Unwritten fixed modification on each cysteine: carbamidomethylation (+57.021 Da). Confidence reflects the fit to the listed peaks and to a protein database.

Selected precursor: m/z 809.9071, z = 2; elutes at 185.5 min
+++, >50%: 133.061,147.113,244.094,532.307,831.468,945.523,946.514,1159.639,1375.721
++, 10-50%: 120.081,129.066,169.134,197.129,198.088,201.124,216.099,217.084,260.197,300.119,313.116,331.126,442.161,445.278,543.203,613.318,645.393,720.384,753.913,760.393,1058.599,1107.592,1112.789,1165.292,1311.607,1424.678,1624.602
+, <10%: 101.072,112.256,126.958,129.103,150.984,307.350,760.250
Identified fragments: b2 (244.094), y8 (945.523), y12 (1375.721), y5 (532.307), y1 (147.113), y10 (1159.639), y7 (831.468), y9 (1058.599), y6 (645.393), y2 (260.197), b3-H2O (313.116), LS internal (201.124), y4 (445.278), b3 (331.126), a2 (216.099), b4-H2O (442.161), b5-H2O (543.203), y1-H2O (129.103), immonium Q (101.072)
Hits:
* N(deam)QSETLNWLSNAIK: moderate, 70%
* NQ(deam)SETLNWLSNAIK: very weak, 30%
The doubt is over which residue is modified.
Source protein: Cytoskeleton-associated protein 5 (CKAP5, Q14008)
Protein positions: 731-744
Taxon: Homo sapiens
Precursor neutral mass: 1617.800 Da

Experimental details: Source species: Homo sapiens. Cleavage enzyme: trypsin. Tandem mass spectra were obtained by HCD.